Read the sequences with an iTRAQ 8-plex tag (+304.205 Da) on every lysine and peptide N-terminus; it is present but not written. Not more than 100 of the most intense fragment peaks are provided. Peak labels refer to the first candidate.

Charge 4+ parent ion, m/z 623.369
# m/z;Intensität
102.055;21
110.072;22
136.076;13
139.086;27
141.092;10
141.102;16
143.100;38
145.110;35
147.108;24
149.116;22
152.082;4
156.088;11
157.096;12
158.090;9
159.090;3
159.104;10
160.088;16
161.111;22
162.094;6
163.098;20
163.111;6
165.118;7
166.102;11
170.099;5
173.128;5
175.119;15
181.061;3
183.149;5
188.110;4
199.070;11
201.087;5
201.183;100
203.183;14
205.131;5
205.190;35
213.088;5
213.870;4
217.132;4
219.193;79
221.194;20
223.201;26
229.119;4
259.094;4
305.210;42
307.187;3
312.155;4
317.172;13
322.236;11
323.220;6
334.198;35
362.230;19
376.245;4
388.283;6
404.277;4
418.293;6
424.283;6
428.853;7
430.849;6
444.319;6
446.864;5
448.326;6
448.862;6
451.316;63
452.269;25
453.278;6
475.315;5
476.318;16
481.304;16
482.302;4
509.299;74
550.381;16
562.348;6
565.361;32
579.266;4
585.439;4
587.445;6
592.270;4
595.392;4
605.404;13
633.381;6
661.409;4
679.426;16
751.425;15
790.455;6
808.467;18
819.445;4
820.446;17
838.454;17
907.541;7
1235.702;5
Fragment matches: 451.32 is y1 +K; 550.38 is y2 +V; 679.43 is y3 +E; 808.47 is y4 +E; 907.54 is y5 +V; 362.23 is b1 +G; 509.30 is b2 +F; 751.43 is b4 +IE; 838.45 is b5 +S; 661.41 is y3-18; 790.46 is y4-18; 820.45 is b5-18; 481.30 is a2; 633.38 is int AEK; 102.06 is imm. E; 305.21 is cleaved tag
Potential peptides:
1. GFIESLAEKVEEVK	0.99
Modified residues: only the fixed ones; Theoretical neutral mass: 2489.4509 Da; Bonds covered: 9 of 13; Order not fixed by the main ion series: I3-E4, L6-K9

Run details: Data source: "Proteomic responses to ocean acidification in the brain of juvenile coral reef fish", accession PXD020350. organism=Acanthochromis polyacanthus. Conditions of this sample: material: whole brain; time: juvenile, 5 weeks old; extract: protein, tryptic peptides, SCX fractionated; mixed channels: control and elevated CO2 (short-term, long-term, inter-generational) for sensitive and tolerant parental phenotypes. Proteolysis: trypsin. The spectra were recorded on Q Exactive HF.